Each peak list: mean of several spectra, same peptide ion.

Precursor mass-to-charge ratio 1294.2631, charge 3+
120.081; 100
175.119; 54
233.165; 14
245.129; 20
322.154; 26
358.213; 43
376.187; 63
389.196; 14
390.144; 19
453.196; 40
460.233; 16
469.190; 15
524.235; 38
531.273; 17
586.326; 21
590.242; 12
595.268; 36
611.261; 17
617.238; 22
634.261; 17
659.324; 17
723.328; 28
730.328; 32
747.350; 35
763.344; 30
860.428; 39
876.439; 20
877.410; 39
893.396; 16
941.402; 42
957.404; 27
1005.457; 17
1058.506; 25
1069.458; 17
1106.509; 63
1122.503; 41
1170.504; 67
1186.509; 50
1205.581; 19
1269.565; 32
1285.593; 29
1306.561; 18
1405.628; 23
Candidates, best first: {"SGMNPFLLDSEDVFIDLLTDSGTGAVTQSM(+15.99)QAAMM(+15.99)R": 0.80, "SGMNPFLLDSEDVFIDLLTDSGTGAVTQSM(+15.99)QAAM(+15.99)MR": 0.05}
Organism: Escherichia coli
Peak identities (top candidate): 120.081 = imm(F), 175.119 = y1, 245.129 = int PF, 322.154 = y2, 358.213 = int PFL, 376.187 = int FID, 389.196 = y3-CH4SO, 390.144 = b4, 453.196 = y3, 460.233 = y4-CH4SO, 469.190 = b5-H2O, 524.235 = y4, 531.273 = y5-CH4SO, 586.326 = int PFLLD, 595.268 = y5, 617.238 = b6-NH3, 634.261 = b6, 659.324 = y6-CH4SO, 723.328 = y6, 730.328 = b7-NH3, 747.350 = b7, 860.428 = b8, 893.396 = y8-CH4SO, 957.404 = y8, 1122.503 = y10-CH4SO, 1186.509 = y10, 1306.561 = b12, 1405.628 = b13

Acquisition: Species of origin: Escherichia coli. Precursor fragmentation: HCD.